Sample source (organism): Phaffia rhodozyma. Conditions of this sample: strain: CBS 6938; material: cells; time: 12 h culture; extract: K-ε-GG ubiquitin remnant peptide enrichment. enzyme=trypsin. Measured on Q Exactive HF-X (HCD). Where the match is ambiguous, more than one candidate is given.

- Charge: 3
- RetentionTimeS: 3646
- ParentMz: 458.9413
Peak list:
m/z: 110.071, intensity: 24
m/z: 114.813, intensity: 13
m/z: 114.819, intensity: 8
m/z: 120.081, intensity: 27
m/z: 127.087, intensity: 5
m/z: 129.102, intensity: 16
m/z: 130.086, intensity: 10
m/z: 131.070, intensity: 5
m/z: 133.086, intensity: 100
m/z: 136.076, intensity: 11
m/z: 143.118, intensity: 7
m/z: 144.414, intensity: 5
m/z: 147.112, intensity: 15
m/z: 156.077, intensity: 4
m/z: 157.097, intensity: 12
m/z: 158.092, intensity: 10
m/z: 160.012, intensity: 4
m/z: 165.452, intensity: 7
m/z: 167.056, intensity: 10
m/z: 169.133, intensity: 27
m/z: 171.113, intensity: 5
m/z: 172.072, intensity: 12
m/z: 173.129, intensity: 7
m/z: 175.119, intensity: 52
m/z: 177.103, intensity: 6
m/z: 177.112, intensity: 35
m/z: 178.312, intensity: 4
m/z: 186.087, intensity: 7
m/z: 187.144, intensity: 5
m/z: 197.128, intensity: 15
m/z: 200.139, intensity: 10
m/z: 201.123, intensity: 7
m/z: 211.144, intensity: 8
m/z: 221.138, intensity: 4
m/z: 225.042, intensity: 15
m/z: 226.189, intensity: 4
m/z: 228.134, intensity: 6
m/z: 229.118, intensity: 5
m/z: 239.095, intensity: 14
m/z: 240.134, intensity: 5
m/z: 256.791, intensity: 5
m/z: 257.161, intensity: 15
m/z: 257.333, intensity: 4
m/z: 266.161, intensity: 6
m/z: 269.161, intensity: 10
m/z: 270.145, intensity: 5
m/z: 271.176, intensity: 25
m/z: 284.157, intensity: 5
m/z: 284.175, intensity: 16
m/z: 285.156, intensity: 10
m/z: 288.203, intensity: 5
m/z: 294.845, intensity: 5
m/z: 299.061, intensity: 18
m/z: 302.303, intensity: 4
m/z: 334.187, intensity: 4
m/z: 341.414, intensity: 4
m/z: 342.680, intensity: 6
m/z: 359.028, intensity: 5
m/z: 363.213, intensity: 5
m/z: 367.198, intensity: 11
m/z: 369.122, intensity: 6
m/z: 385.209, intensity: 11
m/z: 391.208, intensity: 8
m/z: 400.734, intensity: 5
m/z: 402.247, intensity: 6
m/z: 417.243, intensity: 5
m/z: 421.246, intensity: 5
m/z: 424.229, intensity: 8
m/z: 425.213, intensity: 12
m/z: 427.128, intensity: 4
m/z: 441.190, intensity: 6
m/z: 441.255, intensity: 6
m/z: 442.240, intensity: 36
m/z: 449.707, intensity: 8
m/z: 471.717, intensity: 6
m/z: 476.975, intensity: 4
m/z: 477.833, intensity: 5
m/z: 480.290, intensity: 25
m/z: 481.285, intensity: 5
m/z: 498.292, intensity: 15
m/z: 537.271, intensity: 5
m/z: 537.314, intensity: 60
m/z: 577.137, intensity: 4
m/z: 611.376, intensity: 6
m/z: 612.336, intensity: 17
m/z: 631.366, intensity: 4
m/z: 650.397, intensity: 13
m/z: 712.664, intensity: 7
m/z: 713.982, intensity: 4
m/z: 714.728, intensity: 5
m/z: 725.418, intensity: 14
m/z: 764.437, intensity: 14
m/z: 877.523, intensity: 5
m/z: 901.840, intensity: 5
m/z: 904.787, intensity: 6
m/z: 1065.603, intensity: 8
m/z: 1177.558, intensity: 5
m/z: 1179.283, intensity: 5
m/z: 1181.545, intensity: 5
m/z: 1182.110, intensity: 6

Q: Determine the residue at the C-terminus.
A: Lysine (K)

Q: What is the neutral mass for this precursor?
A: Mass (neutral) 1373.802 Da, computed as (m/z − 1.00728) × 3.

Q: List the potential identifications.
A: IPVSTINIGPVHK (prob. 99%)

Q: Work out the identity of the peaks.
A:
| m/z | ion |
|---|---|
| 110.071 | immonium H |
| 129.102 | y(1)-H2O |
| 130.086 | y(1)-NH3 |
| 147.112 | y(1) |
| 211.144 | b(2) |
| 266.161 | y(2)-H2O |
| 269.161 | y(5)^2+ |
| 284.157 | internal PVS |
| 284.175 | y(2) |
| 285.156 | internal NIG |
| 334.187 | internal PVH |
| 385.209 | internal PVST |
| 391.208 | internal GPVH |
| 421.246 | y(12)^3+ |
| 480.290 | y(4) |
| 498.292 | b(5) |
| 537.314 | y(5) |
| 611.376 | b(6) |
| 612.336 | internal PVSTIN |
| 631.366 | y(12)^2+ |
| 650.397 | y(6) |
| 725.418 | b(7) |
| 764.437 | y(7) |
| 877.523 | y(8) |
| 1065.603 | y(10) |